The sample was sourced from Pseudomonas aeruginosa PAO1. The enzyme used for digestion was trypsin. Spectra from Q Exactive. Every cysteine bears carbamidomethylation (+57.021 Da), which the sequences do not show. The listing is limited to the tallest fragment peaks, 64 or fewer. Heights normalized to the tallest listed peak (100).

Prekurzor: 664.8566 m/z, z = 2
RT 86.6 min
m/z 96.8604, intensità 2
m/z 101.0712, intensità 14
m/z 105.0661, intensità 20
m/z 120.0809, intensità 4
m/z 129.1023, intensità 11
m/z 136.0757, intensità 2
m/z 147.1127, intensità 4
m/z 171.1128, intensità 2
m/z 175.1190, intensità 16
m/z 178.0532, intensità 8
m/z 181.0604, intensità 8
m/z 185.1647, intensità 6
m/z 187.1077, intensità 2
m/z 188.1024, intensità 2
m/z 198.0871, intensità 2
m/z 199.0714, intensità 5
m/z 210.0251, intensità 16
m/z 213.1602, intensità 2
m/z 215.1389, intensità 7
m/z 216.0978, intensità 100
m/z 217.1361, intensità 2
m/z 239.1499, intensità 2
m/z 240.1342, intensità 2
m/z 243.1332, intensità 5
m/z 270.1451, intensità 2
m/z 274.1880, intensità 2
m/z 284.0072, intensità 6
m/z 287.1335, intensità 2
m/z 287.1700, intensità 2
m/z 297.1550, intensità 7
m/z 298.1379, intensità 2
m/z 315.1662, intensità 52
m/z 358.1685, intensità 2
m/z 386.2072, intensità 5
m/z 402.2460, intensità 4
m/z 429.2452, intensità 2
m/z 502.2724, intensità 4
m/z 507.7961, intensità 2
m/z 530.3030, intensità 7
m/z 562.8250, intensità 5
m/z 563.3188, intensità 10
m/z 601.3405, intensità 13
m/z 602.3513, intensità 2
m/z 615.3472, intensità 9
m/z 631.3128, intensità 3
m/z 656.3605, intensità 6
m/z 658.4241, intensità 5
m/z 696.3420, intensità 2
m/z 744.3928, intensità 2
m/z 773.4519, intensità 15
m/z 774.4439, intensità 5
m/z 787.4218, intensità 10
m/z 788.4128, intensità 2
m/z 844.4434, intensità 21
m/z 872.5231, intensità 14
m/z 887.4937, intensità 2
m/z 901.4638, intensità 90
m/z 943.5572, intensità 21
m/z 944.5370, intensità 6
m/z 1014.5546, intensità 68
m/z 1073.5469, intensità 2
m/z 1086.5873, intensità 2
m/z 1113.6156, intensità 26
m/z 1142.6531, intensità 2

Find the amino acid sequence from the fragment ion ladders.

Precursor m/z = 664.8566, charge = 2+, neutral mass = 1327.699 Da.

y ions, from the C-terminus, starting at water plus a proton (19.018):
y1 175.1190: +156.1012 = R
y2 274.1880: +99.0690 = V
y3 402.2460: +128.0580 = Q
y4 530.3030: +128.0570 = Q
y5 601.3405: +71.0375 = A
y6 787.4218: +186.0813 = W
y7 844.4434: +57.0216 = G
y8 901.4638: +57.0204 = G
y9 1014.5546: +113.0908 = L/I
y10 1113.6156: +99.0610 = V
Remaining mass between the last y ion and MH+: 215.09 = maybe N + T, or Q + S; order not shown

From the N-terminus, the b series, with one proton (1.007) as its origin:
b2 216.0978: +215.0905 = maybe N + T, or Q + S; order not shown
b3 315.1662: +99.0684 = V

Together the steps give [215.0905 Da]VLGGWAQQVR, with each open stretch written as its mass. Read L as L or I.

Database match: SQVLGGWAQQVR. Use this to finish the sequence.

- SQ: calculated 215.091, observed 215.0905
Total: 1327.700 Da calculated, 1327.699 Da from the precursor.

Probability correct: 99%
Assigned peaks: 101.0712 imm Q | 171.1128 internal-LG | 175.1190 y1 | 185.1647 internal-VL-CO | 188.1024 a2 | 198.0871 b2-H2O | 199.0714 b2-NH3 | 213.1602 internal-VL | 216.0978 b2 | 274.1880 y2 | 287.1700 a3 | 297.1550 b3-H2O | 298.1379 b3-NH3 | 315.1662 b3 | 402.2460 y3 | 530.3030 y4 | 601.3405 y5 | 787.4218 y6 | 844.4434 y7 | 901.4638 y8 | 1014.5546 y9 | 1113.6156 y10